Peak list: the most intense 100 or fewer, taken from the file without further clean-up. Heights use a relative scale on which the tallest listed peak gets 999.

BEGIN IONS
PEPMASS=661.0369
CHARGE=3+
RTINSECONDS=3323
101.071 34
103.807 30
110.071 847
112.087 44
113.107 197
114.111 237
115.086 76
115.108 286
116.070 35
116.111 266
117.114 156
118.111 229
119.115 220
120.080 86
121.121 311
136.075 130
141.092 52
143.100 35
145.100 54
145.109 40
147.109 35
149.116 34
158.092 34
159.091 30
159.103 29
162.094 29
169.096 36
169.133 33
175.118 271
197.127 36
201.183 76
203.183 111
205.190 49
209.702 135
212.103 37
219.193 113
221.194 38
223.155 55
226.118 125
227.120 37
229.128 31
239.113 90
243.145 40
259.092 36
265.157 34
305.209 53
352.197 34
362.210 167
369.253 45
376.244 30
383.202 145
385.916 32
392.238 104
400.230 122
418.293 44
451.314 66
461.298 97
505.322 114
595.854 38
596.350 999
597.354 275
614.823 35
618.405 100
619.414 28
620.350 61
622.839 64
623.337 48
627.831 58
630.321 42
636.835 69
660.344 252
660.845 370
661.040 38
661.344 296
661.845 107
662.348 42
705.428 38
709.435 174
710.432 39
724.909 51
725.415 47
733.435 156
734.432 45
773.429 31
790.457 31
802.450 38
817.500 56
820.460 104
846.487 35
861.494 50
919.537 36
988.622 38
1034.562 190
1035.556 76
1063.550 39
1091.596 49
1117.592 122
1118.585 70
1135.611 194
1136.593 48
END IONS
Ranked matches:
* (+304.21)-SLIDSVDTHIPVPQR, 99%
PTMs: an iTRAQ 8-plex tag on the N-terminus
Molecular formula: C80[13C]7H145N24[15N]O27
Monoisotopic mass: 1980.0947 Da
Precursor error: -2.9 ppm
Explained intensity: 63%
Termini: one end was not made by the enzyme
Assigned peaks: [(101.07, "Imm-Q"), (110.07, "Imm-H"), (112.09, "Imm-R-17"), (113.11, "tag reporter"), (114.11, "tag reporter"), (115.11, "tag reporter"), (116.11, "tag reporter"), (117.11, "tag reporter"), (118.11, "tag reporter"), (119.12, "tag reporter"), (121.12, "tag reporter"), (158.09, "y1-17"), (169.13, "internal PV-28"), (175.12, "y1"), (197.13, "internal PV"), (226.12, "internal PQ"), (227.12, "internal PQ iso1"), (239.11, "internal TH"), (305.21, "whole tag"), (352.20, "internal THI"), (383.20, "y3-17"), (392.24, "b1"), (400.23, "y3"), (505.32, "b2"), (596.35, "y5"), (597.35, "y5 iso1"), (618.41, "b3"), (627.83, "b9-18^2"), (636.84, "b9^2"), (709.44, "y6"), (710.43, "y6 iso1"), (733.44, "b4"), (734.43, "b4 iso1"), (802.45, "b5-18"), (820.46, "b5"), (846.49, "y7"), (919.54, "b6"), (1034.56, "b7"), (1117.59, "b8-18"), (1118.59, "b8-18 iso1"), (1135.61, "b8")]

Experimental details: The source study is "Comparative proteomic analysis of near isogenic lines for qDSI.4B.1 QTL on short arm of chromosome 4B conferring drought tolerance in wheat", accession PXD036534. organism=Triticum aestivum. Flag leaf protein extracted in SDS buffer, chloroform/methanol precipitated, trypsin digested, reduced/alkylated (TCEP/MMTS), iTRAQ 8-plex labelled and pooled; high-pH C18 fractionation into 12 fractions; nanoLC C18 on Q Exactive HF, data-dependent MS/MS. The protease here was trypsin. The experiment used Q Exactive HF as its mass spectrometer.